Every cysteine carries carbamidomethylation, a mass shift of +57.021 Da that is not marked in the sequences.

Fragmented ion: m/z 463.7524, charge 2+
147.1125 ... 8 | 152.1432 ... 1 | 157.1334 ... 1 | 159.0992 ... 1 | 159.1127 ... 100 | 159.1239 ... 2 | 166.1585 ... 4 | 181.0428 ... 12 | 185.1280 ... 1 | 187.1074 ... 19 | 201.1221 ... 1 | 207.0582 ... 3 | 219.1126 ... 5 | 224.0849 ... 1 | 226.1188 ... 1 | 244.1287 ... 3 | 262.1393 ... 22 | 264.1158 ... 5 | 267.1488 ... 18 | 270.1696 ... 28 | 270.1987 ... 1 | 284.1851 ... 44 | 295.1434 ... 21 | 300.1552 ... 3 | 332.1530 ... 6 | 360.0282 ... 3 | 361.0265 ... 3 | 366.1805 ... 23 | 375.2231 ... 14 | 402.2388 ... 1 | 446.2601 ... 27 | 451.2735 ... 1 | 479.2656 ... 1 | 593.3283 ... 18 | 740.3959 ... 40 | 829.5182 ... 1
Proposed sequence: SVFFALDK 0.99
Formula: C45H67N9O12
Share of listed intensity explained: 73%
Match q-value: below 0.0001
From protein: Mg2+ and Co2+ transporter (B9G79_13695, A0A1Z3NAS4)
Protein positions: 202-209
Taxon: Bdellovibrio bacteriovorus
Neutral mass: 925.490 Da
Residues whose order the peaks leave open: S1-V2
Assignments: y1 at 147.1125, internal AL-CO at 157.1334, a2 at 159.1127, internal AL at 185.1280, b2 at 187.1074, internal FA at 219.1126, y2-H2O at 244.1287, y2 at 262.1393, internal FF-CO at 267.1488, internal FF at 295.1434, internal ALD at 300.1552, internal FFA at 366.1805, y3 at 375.2231, y4 at 446.2601, internal FFAL at 479.2656, y5 at 593.3283, y6 at 740.3959

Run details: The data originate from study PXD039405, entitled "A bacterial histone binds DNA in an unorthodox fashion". Sample details: organism: Bdellovibrio bacteriovorus; material: cells; extract: whole cell extract; method: Q Exactive, HCD, 120 min gradient. Digestion: trypsin. The peptide ions were fragmented by HCD.